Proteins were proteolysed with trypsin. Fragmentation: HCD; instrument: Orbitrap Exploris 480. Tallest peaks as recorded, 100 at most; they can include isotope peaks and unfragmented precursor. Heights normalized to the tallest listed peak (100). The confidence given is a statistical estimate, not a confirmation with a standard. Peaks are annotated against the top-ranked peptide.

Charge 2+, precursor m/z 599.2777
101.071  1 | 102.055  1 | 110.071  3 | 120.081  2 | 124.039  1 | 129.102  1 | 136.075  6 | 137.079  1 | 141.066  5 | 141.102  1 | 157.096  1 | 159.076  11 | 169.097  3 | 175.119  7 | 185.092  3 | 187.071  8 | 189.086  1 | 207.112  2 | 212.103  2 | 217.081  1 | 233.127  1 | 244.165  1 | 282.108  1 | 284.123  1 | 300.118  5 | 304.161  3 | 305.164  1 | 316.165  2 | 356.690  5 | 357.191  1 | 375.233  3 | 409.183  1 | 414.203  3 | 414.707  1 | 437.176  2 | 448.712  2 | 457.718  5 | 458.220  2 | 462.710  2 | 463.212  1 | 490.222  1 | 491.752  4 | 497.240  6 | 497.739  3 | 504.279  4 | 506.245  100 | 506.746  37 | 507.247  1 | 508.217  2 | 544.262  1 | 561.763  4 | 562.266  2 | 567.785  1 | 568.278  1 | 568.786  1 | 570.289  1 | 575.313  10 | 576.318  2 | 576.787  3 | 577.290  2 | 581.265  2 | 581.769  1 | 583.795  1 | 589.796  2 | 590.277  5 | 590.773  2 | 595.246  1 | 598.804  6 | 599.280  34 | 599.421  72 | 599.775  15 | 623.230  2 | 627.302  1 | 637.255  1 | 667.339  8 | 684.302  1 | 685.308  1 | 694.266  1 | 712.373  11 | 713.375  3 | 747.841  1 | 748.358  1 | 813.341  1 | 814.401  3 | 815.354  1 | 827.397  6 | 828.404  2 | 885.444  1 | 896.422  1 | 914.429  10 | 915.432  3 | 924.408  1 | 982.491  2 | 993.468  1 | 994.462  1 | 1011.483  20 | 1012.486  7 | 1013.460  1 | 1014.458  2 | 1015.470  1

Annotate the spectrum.
y1 (175.12), y3 (375.23), y4 (504.28), y5 (575.31), y6 (712.37), y6^2+ (356.69), y7 (827.40), y7^2+ (414.20), y8 (914.43), y8^2+ (457.72), y9 (1011.48), y9^2+ (506.25), b2 (187.07), b3 (284.12), y8-H2O (896.42), y8-H2O^2+ (448.71), y9-H2O (993.47), y9-H2O^2+ (497.24), y10-H2O^2+ (561.76), a2 (159.08), precursor-H2O^2+ (590.28), precursor^2+ (599.28), int(PS-CO) (157.10), int(PS) (185.09), int(ES-CO) (189.09), int(ES) (217.08), int(PSD-H2O) (282.11), int(PSD) (300.12), int(PSDH) (437.18), int(PSDHA) (508.22), int(PSDHAE) (637.26), imm E (102.06), imm H (110.07), y6^2+ 13C (357.19), y7^2+ 13C (414.71), y8^2+ 13C (458.22), y9-H2O^2+ 13C (497.74), y9^2+ 13C (506.75), y9^2+ 13C2 (507.25), y10-H2O^2+ 13C (562.27), y5 13C (576.32), precursor-H2O^2+ 13C (590.77), y6 13C (713.38), y7 13C (828.40), y8 13C (915.43), y9 13C (1012.49)

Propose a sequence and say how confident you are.
GEPSDHAESIR
Match confidence: firm
Next best: nothing close

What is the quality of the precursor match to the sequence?
m/z (calc) = 599.2784; error = -1.1 ppm.

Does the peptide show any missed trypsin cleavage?
Missed cleavages: none.